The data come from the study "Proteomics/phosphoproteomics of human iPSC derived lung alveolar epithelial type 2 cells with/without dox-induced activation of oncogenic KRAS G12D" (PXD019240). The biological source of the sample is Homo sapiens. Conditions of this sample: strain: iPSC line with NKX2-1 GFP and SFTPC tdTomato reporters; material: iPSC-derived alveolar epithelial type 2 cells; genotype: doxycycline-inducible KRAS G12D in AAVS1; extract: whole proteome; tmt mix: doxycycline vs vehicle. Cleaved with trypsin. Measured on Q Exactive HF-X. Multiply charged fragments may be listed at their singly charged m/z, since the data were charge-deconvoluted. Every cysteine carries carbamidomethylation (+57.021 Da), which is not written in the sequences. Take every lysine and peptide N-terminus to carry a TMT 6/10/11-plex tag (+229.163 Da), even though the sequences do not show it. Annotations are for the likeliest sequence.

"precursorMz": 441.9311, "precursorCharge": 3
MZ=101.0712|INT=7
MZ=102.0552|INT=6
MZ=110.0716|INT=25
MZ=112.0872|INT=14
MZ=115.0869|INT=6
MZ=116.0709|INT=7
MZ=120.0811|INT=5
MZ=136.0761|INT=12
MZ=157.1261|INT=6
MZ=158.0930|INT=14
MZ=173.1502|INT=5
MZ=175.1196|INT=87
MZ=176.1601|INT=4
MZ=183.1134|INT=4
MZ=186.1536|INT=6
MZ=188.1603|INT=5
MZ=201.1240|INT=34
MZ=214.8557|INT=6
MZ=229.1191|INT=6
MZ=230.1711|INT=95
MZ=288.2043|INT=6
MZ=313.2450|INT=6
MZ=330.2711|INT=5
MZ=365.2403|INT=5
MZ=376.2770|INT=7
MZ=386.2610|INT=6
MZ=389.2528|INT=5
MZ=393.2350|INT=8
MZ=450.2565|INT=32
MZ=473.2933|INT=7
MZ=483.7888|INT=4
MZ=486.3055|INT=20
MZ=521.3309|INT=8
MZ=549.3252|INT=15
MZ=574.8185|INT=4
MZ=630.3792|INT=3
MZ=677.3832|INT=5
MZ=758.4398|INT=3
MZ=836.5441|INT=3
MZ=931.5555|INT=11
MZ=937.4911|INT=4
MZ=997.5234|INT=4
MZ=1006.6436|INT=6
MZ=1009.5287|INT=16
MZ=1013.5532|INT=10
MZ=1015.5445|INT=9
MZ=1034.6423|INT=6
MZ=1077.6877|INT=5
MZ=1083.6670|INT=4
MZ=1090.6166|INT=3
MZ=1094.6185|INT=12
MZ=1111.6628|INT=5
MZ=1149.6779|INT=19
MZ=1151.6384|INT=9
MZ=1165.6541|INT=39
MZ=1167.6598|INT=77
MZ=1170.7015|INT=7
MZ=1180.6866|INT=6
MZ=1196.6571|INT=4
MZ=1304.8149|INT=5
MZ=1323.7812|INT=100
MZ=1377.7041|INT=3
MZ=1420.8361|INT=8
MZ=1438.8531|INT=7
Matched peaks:
m/z 175.1196: y1 +R
m/z 931.5555: y6
m/z 393.2350: b1 +Y
m/z 450.2565: b2 +G
m/z 549.3252: b3 +V
m/z 677.3832: b4 +Q
m/z 1034.6423: b5 +K
m/z 1149.6779: b6 +D
m/z 158.0930: y1-NH3
m/z 630.3792: y3-NH3
m/z 758.4398: y4-NH3
m/z 365.2403: a1
m/z 521.3309: a3
m/z 1006.6436: a5
m/z 1323.7812: precursor
m/z 101.0712: Imm-Q
m/z 112.0872: Imm-R-NH3
m/z 136.0761: Imm-Y
m/z 230.1711: intact tag
Putative peptide: YGVQKDR
Chance of being right: 99%
Modifications: only the fixed ones; Formula: C53[13C]8H100N14[15N]2O16; Precursor error: +0.2 ppm; Share of listed intensity explained: 51%; Bond coverage: 6 of 6; From protein: Src substrate cortactin (CTTN, Q14247); Organism: Homo sapiens